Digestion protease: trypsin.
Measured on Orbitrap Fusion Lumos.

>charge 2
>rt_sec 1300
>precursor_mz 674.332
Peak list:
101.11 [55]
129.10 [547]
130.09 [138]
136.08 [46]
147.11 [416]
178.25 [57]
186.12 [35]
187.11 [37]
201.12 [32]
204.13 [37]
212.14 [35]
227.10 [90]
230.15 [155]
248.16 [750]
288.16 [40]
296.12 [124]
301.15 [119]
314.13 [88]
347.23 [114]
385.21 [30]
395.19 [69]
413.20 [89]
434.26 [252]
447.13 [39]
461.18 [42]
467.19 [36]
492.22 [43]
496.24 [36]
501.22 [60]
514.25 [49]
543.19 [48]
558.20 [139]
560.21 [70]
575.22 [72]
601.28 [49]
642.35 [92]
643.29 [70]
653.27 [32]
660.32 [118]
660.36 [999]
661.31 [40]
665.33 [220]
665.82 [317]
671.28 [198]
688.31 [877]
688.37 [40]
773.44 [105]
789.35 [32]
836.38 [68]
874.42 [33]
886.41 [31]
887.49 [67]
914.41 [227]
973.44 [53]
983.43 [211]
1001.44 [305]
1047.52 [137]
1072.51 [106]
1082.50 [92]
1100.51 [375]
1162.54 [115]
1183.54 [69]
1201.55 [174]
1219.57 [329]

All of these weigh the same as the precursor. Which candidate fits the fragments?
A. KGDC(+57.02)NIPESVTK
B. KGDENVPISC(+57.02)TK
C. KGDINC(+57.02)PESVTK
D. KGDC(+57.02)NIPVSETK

Chosen: A (KGDC(+57.02)NIPESVTK).

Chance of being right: 0.99
Fragment ions:
147.11: y1
248.16: y2
347.23: y3
434.26: y4
660.36: y6
773.44: y7
887.49: y8
1047.52: y9
1162.54: y10
1219.57: y11
186.12: b2
301.15: b3
461.18: b4
575.22: b5
688.31: b6
914.41: b8
1001.44: b9
501.22: b9^2
1100.51: b10
1201.55: b11
601.28: b11^2
129.10: y1-H2O
130.09: y1-NH3
230.15: y2-H2O
642.35: y6-H2O
558.20: b5-NH3
671.28: b6-NH3
983.43: b9-H2O
492.22: b9-H2O^2
1082.50: b10-H2O
1183.54: b11-H2O
101.11: a1
660.32: a6
886.41: a8
973.44: a9
1072.51: a10
665.33: precursor-H2O^2
665.82: precursor-NH3^2
187.11: internal SV
201.12: internal VT
227.10: internal PE
288.16: internal SVT
296.12: internal PES-H2O
314.13: internal PES
413.20: internal PESV
447.13: internal GDC(+57.02)N
514.25: internal PESVT